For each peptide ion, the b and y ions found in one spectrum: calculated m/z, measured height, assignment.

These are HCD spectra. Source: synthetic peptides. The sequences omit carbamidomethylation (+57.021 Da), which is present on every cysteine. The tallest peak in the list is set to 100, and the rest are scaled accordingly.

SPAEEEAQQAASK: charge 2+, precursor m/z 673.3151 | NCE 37
[147.113,19%] [y1]
[185.092,100%] [b2]
[234.145,44%] [y2]
[256.129,70%] [b3]
[305.182,32%] [y3]
[376.219,47%] [y4]
[385.172,27%] [b4]
[504.278,28%] [y5]
[514.214,13%] [b5]
[581.273,2%] [y11^2]
[629.799,15%] [y12^2]
[632.336,19%] [y6]
[643.257,11%] [b6]
[703.373,44%] [y7]
[714.294,10%] [b7]
[832.416,43%] [y8]
[842.353,7%] [b8]
[961.458,53%] [y9]
[970.411,2%] [b9]
[1090.501,44%] [y10]
[1161.538,51%] [y11]

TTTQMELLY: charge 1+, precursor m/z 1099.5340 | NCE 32
[182.081,9%] [y1]
[203.103,93%] [b2]
[295.165,15%] [y2]
[304.150,11%] [b3]
[432.209,100%] [b4]
[563.249,94%] [b5]
[692.292,75%] [b6]
[805.376,36%] [b7]

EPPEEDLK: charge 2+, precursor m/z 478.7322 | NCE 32
[147.113,30%] [y1]
[227.103,26%] [b2]
[260.197,38%] [y2]
[365.685,22%] [y6^2]
[375.224,10%] [y3]
[414.211,8%] [y7^2]
[504.266,21%] [y4]
[633.309,18%] [y5]
[730.362,100%] [y6]
[827.415,2%] [y7]

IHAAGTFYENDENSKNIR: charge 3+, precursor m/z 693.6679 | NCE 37
[175.119,20%] [y1]
[251.150,100%] [b2]
[288.203,11%] [y2]
[309.190,2%] [y5^2]
[322.187,38%] [b3]
[366.212,5%] [y6^2]
[393.224,5%] [b4]
[402.246,23%] [y3]
[430.733,4%] [y7^2]
[450.246,2%] [b5]
[488.246,4%] [y8^2]
[530.341,16%] [y4]
[545.268,9%] [y9^2]
[551.294,11%] [b6]
[609.789,4%] [y10^2]
[617.373,28%] [y5]
[691.321,12%] [y11^2]
[698.362,21%] [b7]
[731.416,39%] [y6]
[764.855,5%] [y12^2]
[815.379,2%] [y13^2]
[843.890,5%] [y14^2]
[860.458,42%] [y7]
[861.425,12%] [b8]
[879.408,5%] [y15^2]
[914.927,5%] [y16^2]
[975.485,28%] [y8]
[990.468,3%] [b9]
[1089.528,53%] [y9]
[1218.571,45%] [y10]
[1381.634,32%] [y11]
[1528.703,10%] [y12]

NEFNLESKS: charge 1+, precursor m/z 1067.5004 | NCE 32
[234.145,18%] [y2]
[244.093,100%] [b2]
[321.177,32%] [y3]
[391.161,100%] [b3]
[450.219,26%] [y4]
[505.204,69%] [b4]
[563.304,26%] [y5]
[618.288,73%] [b5]
[677.346,17%] [y6]
[747.331,9%] [b6]
[824.415,20%] [y7]

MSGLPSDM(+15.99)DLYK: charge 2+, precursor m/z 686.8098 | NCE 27
[147.113,2%] [y1]
[219.080,13%] [b2]
[276.101,33%] [b3]
[310.176,2%] [y2]
[389.185,12%] [b4]
[423.260,2%] [y3]
[492.721,34%] [y8^2]
[549.263,2%] [y9^2]
[685.323,3%] [y5]
[800.349,1%] [y6]
[887.382,6%] [y7]
[984.434,100%] [y8]
[1097.518,1%] [y9]
[1154.540,6%] [y10]
[1241.572,5%] [y11]

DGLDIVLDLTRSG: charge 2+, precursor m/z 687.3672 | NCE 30
[163.071,2%] [y2]
[173.056,4%] [b2]
[286.140,29%] [b3]
[319.172,9%] [y3]
[381.211,3%] [y7^2]
[401.167,74%] [b4]
[420.220,13%] [y4]
[514.251,22%] [b5]
[533.304,19%] [y5]
[613.319,13%] [b6]
[648.331,38%] [y6]
[726.403,2%] [b7]
[761.415,70%] [y7]
[860.484,100%] [y8]
[973.568,21%] [y9]
[1088.595,27%] [y10]
[1211.663,1%] [b11]